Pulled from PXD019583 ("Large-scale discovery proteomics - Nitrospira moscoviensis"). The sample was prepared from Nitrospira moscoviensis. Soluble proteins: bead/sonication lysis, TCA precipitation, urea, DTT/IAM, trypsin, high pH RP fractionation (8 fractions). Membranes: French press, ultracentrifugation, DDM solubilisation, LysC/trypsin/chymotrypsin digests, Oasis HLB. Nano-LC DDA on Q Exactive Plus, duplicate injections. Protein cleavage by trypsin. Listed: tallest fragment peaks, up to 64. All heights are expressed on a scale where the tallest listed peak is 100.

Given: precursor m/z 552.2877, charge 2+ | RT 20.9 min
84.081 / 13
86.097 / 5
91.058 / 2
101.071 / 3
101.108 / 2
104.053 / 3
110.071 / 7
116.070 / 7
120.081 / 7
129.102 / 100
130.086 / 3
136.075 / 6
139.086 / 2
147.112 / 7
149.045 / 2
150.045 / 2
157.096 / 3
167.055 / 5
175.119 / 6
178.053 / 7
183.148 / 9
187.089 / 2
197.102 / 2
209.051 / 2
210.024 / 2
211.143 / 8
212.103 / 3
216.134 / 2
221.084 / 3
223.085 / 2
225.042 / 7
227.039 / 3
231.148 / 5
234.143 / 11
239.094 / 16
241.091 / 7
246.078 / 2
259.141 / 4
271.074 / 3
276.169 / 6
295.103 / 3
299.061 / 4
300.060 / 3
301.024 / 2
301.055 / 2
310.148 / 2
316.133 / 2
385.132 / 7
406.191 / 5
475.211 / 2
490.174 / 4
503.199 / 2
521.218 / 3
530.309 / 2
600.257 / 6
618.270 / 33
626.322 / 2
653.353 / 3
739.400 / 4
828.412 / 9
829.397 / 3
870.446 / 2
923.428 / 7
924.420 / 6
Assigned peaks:
imm K-17 84.081
imm L/I 86.097
imm K 101.108
imm F 120.081
y1-18 129.102
y1-17 130.086
y1 147.112
y2-18 216.134
y2 234.143
b2-17 259.141
b2 276.169
int PN[Deamidated]GD 385.132
y4 406.191
y5 521.218
y6-18 600.257
y6 618.270
y8 828.412
Rank 1: FKPLPN[Deamidated]GDSK
Chance of being right: 99%
Other possibilities: n/a
Mods: deamidation on N6; Mass error: -4.6 ppm; Protein match: Glutamate synthase [NADPH] large chain (gltB, A0A0K2GHL8); Location: 921-930; Protein's organism: Nitrospira moscoviensis